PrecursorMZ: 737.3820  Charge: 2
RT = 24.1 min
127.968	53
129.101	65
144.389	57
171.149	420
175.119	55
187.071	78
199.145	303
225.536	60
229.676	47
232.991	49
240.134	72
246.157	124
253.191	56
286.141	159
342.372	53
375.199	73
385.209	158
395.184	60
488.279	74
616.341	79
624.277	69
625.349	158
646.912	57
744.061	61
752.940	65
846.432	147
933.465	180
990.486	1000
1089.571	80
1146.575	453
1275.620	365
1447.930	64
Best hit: VVEGVGSTEQIEAR
Match confidence: almost certain
Modifications: none
Monoisotopic mass: 1472.7471 Da
Backbone bonds with an ion: 11 of 13
Observed mass: 1472.749 Da
Peptide ends: one end was not made by the enzyme
Interpreted peaks:
  990.49 y(9)
  1146.58 y(11)
  171.15 a(2)
  1275.62 y(12)
  199.15 b(2)
  933.47 y(8)
  286.14 VEG internal
  385.21 b(4)
  846.43 y(7)
  246.16 y(2)
  616.34 y(5)
  187.07 EG internal
  488.28 y(4)
  375.20 y(3)
  175.12 y(1)

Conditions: Cleavage enzyme: trypsin. Which instrument and fragmentation? Q Exactive HF and HCD.